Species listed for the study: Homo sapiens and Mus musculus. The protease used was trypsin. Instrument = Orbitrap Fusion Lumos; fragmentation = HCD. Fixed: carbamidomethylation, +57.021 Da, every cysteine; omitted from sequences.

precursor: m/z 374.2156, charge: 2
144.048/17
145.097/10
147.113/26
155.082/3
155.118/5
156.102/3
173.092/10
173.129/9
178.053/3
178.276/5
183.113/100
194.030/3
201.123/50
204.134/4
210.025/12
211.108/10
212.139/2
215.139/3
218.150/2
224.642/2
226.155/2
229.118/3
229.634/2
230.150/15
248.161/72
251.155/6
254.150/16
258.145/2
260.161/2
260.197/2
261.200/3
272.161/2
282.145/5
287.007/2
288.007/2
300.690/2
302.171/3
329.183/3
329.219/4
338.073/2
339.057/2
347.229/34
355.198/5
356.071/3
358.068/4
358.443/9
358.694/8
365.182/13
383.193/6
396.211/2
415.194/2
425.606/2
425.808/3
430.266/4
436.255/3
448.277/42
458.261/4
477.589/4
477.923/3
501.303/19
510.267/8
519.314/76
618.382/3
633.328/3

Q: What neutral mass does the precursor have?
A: (m/z − 1.00728) × 2 = 746.417 Da.

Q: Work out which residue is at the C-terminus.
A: Residue: lysine (K).

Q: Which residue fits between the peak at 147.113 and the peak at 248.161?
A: The distance between the peaks is 101.048, which fits the residue mass of threonine (T), 101.048.

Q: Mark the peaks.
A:
147.113  y1+
248.161  y2+
347.229  y3+
448.277  y4+
224.642  y4++
519.314  y5+
260.161  y5++
618.382  y6+
229.118  b2+
230.150  y2-H2O+
329.219  y3-H2O+
430.266  y4-H2O+
501.303  y5-H2O+
251.155  y5-H2O++
300.690  y6-H2O++
211.108  b2-H2O+
282.145  b3-H2O+
383.193  b4-H2O+
201.123  a2+
272.161  a3+
145.097  internal AT-CO
155.082  internal AT-H2O
173.092  internal AT
302.171  internal TVT

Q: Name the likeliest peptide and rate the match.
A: EVATVTK (high)

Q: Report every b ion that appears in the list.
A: b2.

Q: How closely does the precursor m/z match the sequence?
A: The m/z calculates to 374.2160, so the error is -1.0 ppm.

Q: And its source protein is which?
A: DNA-directed RNA polymerase III subunit RPC5 (POLR3E, Q9NVU0, Homo sapiens), residues 370 to 376; it is shared, with other genes numbering 1.